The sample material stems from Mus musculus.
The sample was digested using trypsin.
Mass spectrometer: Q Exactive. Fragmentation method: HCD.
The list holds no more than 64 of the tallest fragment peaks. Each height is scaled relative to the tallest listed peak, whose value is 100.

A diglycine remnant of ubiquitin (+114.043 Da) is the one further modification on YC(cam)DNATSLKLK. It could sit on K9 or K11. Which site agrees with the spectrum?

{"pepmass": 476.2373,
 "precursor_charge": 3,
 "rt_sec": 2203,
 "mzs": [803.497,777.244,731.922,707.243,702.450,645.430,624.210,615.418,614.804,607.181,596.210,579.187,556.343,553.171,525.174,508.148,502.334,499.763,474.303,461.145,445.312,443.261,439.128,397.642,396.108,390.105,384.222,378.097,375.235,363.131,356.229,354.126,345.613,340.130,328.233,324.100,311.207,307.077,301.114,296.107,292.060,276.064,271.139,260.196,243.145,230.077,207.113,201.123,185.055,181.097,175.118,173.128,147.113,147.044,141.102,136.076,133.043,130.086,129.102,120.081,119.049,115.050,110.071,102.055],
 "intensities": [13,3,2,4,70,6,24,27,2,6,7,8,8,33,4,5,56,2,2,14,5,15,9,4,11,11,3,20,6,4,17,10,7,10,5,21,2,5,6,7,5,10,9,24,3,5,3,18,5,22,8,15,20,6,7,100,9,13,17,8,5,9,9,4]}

It is on K9, making the peptide YC(cam)DNATSLK(gg)LK. Checked against y1 at 147.113 and y2 at 260.196: K9 fits, no fit for K11.

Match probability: 0.99
Peak identities: 129.10 [y1-H2O], 130.09 [y1-NH3], 133.04 [immonium C(cam)], 136.08 [immonium Y], 147.11 [y1], 173.13 [int. SL-CO], 201.12 [int. SL], 230.08 [int. DN], 260.20 [y2], 276.06 [int. C(cam)D], 296.11 [a2], 301.11 [int. DNA], 324.10 [b2], 328.23 [int. LK(gg)-CO], 356.23 [int. LK(gg)], 390.11 [int. C(cam)DN], 439.13 [b3], 443.26 [int. SLK(gg)], 461.15 [int. C(cam)DNA], 502.33 [y3], 525.17 [a4], 553.17 [b4], 556.34 [int. SLK(gg)L], 596.21 [a5], 607.18 [b5-NH3], 615.42 [y4], 624.21 [b5], 702.45 [y5], 707.24 [b6-H2O], 803.50 [y6]